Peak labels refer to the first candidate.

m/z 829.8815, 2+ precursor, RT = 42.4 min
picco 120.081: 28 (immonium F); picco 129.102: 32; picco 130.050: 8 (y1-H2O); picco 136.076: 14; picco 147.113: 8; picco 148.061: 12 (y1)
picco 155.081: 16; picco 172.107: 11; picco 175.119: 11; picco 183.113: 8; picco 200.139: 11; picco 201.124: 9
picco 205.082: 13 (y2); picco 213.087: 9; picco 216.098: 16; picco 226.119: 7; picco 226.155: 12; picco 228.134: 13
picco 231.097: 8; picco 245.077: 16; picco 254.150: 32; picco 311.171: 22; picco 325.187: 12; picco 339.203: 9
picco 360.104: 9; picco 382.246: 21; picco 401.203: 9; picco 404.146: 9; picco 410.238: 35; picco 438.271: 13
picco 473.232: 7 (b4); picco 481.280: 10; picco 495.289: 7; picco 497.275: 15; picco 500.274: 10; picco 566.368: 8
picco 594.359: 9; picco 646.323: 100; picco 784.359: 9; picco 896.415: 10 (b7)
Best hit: KTQDFFETETNLGE
Match confidence: good
PTMs: none
Chemical formula: C72H107N17O28
Precursor error: +0.8 ppm
Share of listed intensity explained: 13%
Species: Mus musculus
Peptide ends: one end was not made by the enzyme

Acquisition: Sample: Mus musculus. Sample details: material: kidney mitochondrial membranes; genotype: Ndufs4 knockout (-/-); health: Leigh syndrome model; time: age 4-5 weeks. Proteolysis: trypsin. Spectra were acquired by HCD fragmentation; the instrument was Q Exactive HF.